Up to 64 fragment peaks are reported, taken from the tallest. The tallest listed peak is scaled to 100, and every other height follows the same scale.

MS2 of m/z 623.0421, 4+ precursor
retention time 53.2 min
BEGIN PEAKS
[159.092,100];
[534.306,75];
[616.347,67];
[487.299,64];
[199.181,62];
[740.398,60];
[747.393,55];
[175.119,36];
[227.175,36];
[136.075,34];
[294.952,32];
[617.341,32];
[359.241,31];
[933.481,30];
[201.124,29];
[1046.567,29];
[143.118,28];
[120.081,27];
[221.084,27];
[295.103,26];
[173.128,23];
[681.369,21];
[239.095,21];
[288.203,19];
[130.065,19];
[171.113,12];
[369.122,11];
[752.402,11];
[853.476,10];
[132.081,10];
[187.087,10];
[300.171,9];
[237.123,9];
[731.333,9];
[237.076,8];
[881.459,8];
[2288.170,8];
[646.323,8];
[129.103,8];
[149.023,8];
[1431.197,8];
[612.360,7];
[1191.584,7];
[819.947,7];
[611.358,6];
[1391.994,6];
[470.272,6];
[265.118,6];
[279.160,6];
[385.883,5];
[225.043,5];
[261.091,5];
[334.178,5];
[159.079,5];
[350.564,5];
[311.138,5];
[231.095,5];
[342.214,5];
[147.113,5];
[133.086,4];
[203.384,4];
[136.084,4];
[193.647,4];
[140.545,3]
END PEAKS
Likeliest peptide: VAYTEADYYHTELWMEQALR
Match probability: 90%
Also possible: none close
Modifications: none
Elemental formula: C113H161N27O35S
Theoretical neutral mass: 2488.1369 Da
Cleavages seen: 7 of 19
Protein match: Prolyl 4-hydroxylase subunit alpha-1 (P4HA1, P13674)
Protein positions: 173-192
Taxon: Homo sapiens
Measured neutral mass: 2488.139 Da
Order not shown by the fragments: V1-A2, T4-M15
Ion assignments: 136.075 [immonium Y], 143.118 [a2], 159.092 [immonium W], 171.113 [b2], 175.119 [y1], 288.203 [y2], 334.178 [b3], 342.214 [y3-17], 359.241 [y3], 470.272 [y4-17], 487.299 [y4], 616.347 [y5]

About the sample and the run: The material is from Homo sapiens. The proteins underwent trypsin digestion. Tandem mass spectra were obtained by HCD.